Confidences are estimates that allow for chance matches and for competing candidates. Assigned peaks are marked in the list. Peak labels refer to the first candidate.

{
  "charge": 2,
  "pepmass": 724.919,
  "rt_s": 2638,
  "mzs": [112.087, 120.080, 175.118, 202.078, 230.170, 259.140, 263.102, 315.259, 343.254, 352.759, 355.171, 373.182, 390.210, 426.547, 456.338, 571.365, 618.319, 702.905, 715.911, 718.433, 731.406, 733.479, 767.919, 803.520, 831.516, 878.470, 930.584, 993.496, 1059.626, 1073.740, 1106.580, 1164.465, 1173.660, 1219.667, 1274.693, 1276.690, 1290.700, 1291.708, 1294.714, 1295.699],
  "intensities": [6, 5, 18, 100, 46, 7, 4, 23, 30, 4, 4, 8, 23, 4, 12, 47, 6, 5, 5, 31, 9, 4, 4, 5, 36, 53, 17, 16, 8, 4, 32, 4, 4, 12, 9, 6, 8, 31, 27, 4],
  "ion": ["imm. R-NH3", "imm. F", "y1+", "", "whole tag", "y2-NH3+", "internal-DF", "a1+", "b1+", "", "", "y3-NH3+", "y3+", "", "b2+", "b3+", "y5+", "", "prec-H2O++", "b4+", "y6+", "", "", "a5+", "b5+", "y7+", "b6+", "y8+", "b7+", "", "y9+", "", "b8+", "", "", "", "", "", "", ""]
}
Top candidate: [+229.1629]-ILDFLVENTR (high, 99%)
Molecular formula: C63[13C]4H110N15[15N]O19; Explained intensity: 66%; Bonds covered: 9 of 9; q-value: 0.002; Precursor neutral mass: 1447.823 Da

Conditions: The sample was prepared from Chryseobacterium sp. P567. The digestion used trypsin. These are HCD spectra acquired on Orbitrap Exploris 480.